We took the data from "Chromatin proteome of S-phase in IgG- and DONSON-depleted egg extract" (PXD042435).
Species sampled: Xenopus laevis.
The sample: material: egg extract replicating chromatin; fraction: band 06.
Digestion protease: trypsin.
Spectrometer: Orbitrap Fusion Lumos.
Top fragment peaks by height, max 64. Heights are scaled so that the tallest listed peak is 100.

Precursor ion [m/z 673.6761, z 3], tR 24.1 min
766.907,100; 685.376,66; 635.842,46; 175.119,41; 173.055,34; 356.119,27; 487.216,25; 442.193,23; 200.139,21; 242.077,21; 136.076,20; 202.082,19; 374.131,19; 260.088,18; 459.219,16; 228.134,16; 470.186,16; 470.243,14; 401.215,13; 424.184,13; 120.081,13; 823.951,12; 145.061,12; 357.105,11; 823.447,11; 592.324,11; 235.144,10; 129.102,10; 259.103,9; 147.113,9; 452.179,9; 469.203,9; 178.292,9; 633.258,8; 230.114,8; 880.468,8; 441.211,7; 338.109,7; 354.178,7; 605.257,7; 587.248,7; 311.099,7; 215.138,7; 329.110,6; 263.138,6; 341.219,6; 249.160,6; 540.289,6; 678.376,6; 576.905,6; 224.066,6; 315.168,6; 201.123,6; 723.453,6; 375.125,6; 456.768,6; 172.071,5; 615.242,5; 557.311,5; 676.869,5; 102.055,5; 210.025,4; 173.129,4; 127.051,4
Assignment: DGSNLYVSAAEELIRPER (99%)
Modified residues: none
Elemental formula: C86H139N25O31
Calculated monoisotopic mass: 2018.0069 Da
Precursor mass error: -0.2 ppm
Share of listed intensity explained: 75%
Backbone bonds with an ion: 11 of 17
Stretches of unproven order: D1-G2, A9-E11, E12-I14, P16-E17
Peak annotations:
766.907,100 = y13++; 685.376,66 = y12++; 635.842,46 = y11++; 175.119,41 = y1; 173.055,34 = b2; 356.119,27 = b4-H2O; 487.216,25 = b5; 442.193,23 = unassigned; 200.139,21 = internal-NL-CO; 242.077,21 = b3-H2O; 136.076,20 = imm Y; 202.082,19 = internal-SN; 374.131,19 = b4; 260.088,18 = b3; 459.219,16 = a5; 228.134,16 = internal-NL; 470.186,16 = b5-NH3; 470.243,14 = unassigned; 401.215,13 = y3; 424.184,13 = unassigned; 120.081,13 = unassigned; 823.951,12 = y14++ M+1; 145.061,12 = a2; 357.105,11 = b4-NH3; 823.447,11 = y14++; 592.324,11 = y10++; 235.144,10 = internal-YV-CO; 129.102,10 = unassigned; 259.103,9 = internal-GSN; 147.113,9 = unassigned; 452.179,9 = unassigned; 469.203,9 = b5-H2O; 178.292,9 = unassigned; 633.258,8 = b6-NH3; 230.114,8 = internal-SAA; 880.468,8 = y15++; 441.211,7 = unassigned; 338.109,7 = unassigned; 354.178,7 = unassigned; 605.257,7 = unassigned; 587.248,7 = unassigned; 311.099,7 = unassigned; 215.138,7 = unassigned; 329.110,6 = unassigned; 263.138,6 = internal-YV; 341.219,6 = unassigned; 249.160,6 = unassigned; 540.289,6 = y4-NH3; 678.376,6 = unassigned; 576.905,6 = unassigned; 224.066,6 = unassigned; 315.168,6 = internal-SNL; 201.123,6 = unassigned; 723.453,6 = unassigned; 375.125,6 = unassigned; 456.768,6 = y7++; 172.071,5 = unassigned; 615.242,5 = unassigned; 557.311,5 = y4; 676.869,5 = y12-NH3++; 102.055,5 = imm E; 210.025,4 = unassigned; 173.129,4 = unassigned; 127.051,4 = unassigned